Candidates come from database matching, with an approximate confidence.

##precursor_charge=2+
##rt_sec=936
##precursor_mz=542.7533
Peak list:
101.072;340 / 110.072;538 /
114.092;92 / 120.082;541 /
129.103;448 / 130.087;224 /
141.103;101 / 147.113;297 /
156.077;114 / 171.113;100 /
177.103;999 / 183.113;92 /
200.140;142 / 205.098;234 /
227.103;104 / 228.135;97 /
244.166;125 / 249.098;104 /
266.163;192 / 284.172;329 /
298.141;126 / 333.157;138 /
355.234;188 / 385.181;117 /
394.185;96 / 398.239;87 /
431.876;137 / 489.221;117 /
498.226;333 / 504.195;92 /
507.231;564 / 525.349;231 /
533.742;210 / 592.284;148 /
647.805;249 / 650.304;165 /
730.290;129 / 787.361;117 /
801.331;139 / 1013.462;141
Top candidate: APEHHNDHK [near certain, 99%]
Formula: C45H65N17O15
Bonds covered: 5 of 8
Source protein: Cytoplasmic aconitate hydratase (ACO1, P21399)
Location: 405-413
Protein's organism: Homo sapiens
Neutral mass: 1083.492 Da
Peak assignments: 110.072 Imm-H, 129.103 y1-H2O, 130.087 y1-NH3, 141.103 a2, 147.113 y1, 227.103 int. PE, 266.163 y2-H2O, 284.172 y2, 298.141 b3, 385.181 y6-H2O²⁺, 394.185 y6²⁺, 498.226 y8-H2O²⁺, 504.195 int. HHND, 507.231 y8²⁺, 533.742 precursor-H2O²⁺, 650.304 y5, 730.290 int. PEHHND, 787.361 y6, 801.331 b7, 1013.462 y8

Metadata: Sample from Homo sapiens. Sample details: method: Q Exactive, LC-MS/MS. Peptide fragmentation: HCD.